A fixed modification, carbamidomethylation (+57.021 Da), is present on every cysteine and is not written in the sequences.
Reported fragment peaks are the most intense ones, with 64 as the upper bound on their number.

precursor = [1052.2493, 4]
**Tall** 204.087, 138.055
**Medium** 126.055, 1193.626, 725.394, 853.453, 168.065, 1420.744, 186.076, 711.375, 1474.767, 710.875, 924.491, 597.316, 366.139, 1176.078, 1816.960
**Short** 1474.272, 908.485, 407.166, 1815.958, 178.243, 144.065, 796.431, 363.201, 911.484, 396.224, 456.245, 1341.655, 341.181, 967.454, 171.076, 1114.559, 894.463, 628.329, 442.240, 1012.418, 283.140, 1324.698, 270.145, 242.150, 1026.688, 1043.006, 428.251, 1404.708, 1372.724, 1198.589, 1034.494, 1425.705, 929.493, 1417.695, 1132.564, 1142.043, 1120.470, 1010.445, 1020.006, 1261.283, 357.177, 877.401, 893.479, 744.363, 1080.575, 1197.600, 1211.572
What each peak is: no assignments
First choice: no confident match
Precursor neutral mass: 4204.968 Da

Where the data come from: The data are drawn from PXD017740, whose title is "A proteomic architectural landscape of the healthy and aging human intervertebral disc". Sampled organism(s): Homo sapiens. Recorded for this sample: material: intervertebral disc; extract: 4M guanidine hydrochloride extract, tryptic peptides; fraction: high pH reversed-phase fraction 2. Enzyme used for proteolysis: trypsin. Data were collected with HCD fragmentation on Orbitrap Fusion Lumos.